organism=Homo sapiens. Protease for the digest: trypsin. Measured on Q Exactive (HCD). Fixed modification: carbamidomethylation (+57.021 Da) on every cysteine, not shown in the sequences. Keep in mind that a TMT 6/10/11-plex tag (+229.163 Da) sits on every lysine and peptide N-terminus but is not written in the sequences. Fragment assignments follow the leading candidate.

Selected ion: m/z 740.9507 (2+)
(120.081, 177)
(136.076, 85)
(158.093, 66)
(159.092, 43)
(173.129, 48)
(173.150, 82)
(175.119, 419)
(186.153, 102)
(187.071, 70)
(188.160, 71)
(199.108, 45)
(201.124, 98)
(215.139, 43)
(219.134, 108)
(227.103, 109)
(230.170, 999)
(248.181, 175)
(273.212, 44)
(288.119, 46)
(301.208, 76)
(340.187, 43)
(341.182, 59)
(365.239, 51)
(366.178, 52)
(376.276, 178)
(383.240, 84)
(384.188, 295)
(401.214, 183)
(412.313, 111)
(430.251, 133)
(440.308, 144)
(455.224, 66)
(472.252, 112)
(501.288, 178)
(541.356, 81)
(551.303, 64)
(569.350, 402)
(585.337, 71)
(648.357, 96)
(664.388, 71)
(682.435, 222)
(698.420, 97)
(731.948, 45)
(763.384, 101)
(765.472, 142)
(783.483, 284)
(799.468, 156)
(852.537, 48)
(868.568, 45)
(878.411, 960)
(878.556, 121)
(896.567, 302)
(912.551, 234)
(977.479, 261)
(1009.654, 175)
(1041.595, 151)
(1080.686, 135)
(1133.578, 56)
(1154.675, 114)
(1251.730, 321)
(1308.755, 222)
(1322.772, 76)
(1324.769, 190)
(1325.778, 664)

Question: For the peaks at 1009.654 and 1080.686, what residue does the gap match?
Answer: Between the peaks lies a gap of 71.032, matching alanine (A), for which the residue mass is 71.037.

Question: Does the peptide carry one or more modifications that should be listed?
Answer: No, none.

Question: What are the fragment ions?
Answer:
158.093 → y1-NH3
175.119 → y1
230.170 → tag ion
384.188 → y3-NH3
401.214 → y3
412.313 → a2
440.308 → b2
455.224 → y4-NH3
472.252 → y4
541.356 → a3
569.350 → b3
585.337 → y5
682.435 → b4
698.420 → y6
731.948 → precursor-H2O 2+
765.472 → b5-H2O
783.483 → b5
799.468 → y7
868.568 → a6
878.556 → b6-H2O
896.567 → b6
912.551 → y8
1009.654 → b7
1041.595 → y9
1080.686 → b8
1154.675 → y10

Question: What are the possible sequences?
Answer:
1. PLEITLLAPER: 99%

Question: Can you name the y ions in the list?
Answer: y1, y3, y4, y5, y6, y7, y8, y9 and y10.